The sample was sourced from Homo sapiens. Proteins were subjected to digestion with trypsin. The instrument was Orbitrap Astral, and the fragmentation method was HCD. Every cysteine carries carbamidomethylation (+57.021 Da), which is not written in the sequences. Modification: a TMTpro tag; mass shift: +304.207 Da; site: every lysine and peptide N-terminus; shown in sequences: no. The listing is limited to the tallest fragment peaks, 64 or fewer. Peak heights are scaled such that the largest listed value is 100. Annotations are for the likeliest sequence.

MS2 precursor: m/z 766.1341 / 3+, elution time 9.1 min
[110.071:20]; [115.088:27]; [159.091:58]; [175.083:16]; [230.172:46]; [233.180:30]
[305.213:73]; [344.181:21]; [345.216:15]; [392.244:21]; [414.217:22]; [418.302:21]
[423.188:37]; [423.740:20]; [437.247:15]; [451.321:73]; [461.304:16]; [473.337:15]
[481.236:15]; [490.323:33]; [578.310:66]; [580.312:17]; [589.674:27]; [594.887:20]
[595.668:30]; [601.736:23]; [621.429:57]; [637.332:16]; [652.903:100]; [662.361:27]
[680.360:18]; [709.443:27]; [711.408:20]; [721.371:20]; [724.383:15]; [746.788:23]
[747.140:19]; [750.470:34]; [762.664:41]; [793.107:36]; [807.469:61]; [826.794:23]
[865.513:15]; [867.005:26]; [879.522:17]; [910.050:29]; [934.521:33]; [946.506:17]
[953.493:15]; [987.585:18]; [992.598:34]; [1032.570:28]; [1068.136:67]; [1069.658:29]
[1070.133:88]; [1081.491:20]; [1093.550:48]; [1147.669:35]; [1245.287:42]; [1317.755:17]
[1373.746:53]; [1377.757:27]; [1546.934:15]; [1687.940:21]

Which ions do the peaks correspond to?
whole tag at 305.21, b1 at 418.30, y1 at 451.32, b3(2+) at 490.32, y3 at 621.43, b6(2+) at 652.90, b7(2+) at 709.44, y4 at 750.47, b10(2+) at 867.01, y5 at 879.52, y6 at 992.60, y9 at 1317.76, b8 at 1546.93

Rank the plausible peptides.
IKEPIDIEEGIK
Reliability: near certain
Other possibilities: n/a